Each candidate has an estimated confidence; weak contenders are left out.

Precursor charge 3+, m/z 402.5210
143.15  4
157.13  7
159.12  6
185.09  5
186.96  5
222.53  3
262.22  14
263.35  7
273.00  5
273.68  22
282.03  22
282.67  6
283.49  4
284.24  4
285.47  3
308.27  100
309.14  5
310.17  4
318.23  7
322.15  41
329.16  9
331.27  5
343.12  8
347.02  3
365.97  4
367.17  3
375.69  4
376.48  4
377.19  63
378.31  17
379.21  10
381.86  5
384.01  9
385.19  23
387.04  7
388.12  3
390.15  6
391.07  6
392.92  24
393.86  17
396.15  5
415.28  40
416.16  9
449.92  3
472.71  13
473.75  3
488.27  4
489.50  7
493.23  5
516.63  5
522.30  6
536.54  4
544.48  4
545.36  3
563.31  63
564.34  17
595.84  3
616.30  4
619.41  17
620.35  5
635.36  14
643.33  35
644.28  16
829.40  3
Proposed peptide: GYHWVWDSR
How sure: secure
Precursor error: -0.2 ppm; Intensity explained: 45%; Source protein: 1,4-alpha-glucan branching enzyme (KP509_17G017100, A0A8T2SVY4); Precursor neutral mass: 1204.541 Da; Order not fixed by the main ion series: G1-Y2, H3-V5, S8-R9
Fragment matches: Imm-W 159.12 | y2 262.22 | y4++ 282.03 | b5++ 322.15 | y3 377.19 | y3 13C 378.31 | b6++ 415.28 | b7++ 472.71 | y7++ 493.23 | y4 563.31 | y4 13C 564.34 | b5 643.33 | b5 13C 644.28 | b6 829.40

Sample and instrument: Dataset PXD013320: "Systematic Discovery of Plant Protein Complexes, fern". The sample was sourced from Ceratopteris richardii. Conditions of this sample: run type: fraction series; material: frond extract; extract: native extract, size exclusion chromatography. Digest: trypsin. These spectra were measured on Orbitrap Fusion. Fragment tolerance: 0.5 m/z.